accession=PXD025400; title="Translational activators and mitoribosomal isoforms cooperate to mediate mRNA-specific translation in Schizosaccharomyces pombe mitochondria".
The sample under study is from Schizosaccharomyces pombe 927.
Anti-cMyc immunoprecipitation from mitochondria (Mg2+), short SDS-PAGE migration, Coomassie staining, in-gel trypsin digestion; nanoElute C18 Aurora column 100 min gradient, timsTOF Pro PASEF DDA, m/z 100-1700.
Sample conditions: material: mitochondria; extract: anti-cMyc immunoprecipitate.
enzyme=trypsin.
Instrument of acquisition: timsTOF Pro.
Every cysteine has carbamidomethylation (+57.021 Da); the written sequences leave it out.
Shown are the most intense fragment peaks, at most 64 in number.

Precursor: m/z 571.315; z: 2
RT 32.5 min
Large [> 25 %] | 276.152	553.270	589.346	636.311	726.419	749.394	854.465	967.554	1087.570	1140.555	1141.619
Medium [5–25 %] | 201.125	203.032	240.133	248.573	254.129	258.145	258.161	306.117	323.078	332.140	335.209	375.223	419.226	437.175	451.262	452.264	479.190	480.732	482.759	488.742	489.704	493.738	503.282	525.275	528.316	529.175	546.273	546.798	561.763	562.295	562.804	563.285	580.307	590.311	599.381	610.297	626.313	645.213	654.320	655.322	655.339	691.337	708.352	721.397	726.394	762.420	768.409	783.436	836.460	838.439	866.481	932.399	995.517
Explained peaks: y2-H2O at 258.15, y2 at 276.15, y3 at 375.22, y7-NH3²⁺ at 419.23, internal-HTIV at 451.26, a5 at 525.28, b5 at 553.27, precursor-NH3²⁺ at 562.80, y5 at 589.35, b6-H2O at 636.31, b6 at 654.32, y6 at 726.42, b7-H2O at 749.39, y7-H2O at 836.46, y7 at 854.47, b8 at 866.48, y8 at 967.55, b9 at 995.52, precursor at 1141.62
Sequences that fit:
1. SSLQHTIVEK: 0.99
PTMs: none | Theoretical neutral mass: 1140.6139 Da | Explained intensity: 46%